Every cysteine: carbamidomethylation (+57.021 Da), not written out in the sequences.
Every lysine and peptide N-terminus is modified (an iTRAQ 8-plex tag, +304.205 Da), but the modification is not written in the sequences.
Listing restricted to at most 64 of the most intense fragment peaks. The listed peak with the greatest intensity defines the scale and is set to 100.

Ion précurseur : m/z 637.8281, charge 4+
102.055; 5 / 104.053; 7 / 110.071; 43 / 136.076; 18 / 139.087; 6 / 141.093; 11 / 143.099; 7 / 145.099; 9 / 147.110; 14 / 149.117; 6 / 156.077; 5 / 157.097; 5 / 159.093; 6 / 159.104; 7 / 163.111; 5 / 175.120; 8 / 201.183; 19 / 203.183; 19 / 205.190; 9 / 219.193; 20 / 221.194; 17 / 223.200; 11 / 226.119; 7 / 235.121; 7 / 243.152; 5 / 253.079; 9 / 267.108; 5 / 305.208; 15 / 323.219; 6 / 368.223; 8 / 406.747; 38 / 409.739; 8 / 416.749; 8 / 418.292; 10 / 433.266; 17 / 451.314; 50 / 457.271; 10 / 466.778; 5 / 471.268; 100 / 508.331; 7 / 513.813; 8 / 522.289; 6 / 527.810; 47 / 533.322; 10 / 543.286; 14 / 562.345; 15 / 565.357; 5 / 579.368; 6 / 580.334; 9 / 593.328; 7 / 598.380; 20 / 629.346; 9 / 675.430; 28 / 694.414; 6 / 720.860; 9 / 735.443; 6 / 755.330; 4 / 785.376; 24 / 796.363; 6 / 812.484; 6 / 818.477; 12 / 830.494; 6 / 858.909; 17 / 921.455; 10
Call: QFPEDFRTDEFPHFK
Match probability: 99%
Elemental formula: C105[13C]14H170N28[15N]2O32 | Monoisotopic mass: 2547.3008 Da | Mass error: -6.9 ppm | Intensity explained: 30% | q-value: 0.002 | Organism: Penaeus vannamei | Specificity: one end was not made by the enzyme
What each peak is:
m/z 451.314: y1
m/z 598.380: y2
m/z 735.443: y3
m/z 368.223: y3 2+
m/z 416.749: y4 2+
m/z 543.286: y10 3+
m/z 433.266: b1
m/z 580.334: b2
m/z 921.455: b5
m/z 720.860: b9 2+
m/z 785.376: b10 2+
m/z 858.909: b11 2+
m/z 102.055: imm. E
m/z 110.071: imm. H
m/z 305.208: whole tag

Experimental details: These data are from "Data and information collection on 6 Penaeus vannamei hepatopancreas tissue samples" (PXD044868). Taxonomy: Penaeus vannamei. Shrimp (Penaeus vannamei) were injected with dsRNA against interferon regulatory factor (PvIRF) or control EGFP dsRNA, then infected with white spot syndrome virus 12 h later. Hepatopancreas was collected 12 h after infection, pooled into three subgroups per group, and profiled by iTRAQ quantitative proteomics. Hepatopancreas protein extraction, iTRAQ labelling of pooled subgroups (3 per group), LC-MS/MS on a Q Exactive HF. Sample conditions: material: hepatopancreas; treatment: white spot syndrome virus infection; time: 12 h post infection. Protein digestion was performed with trypsin. Instrument | Q Exactive HF.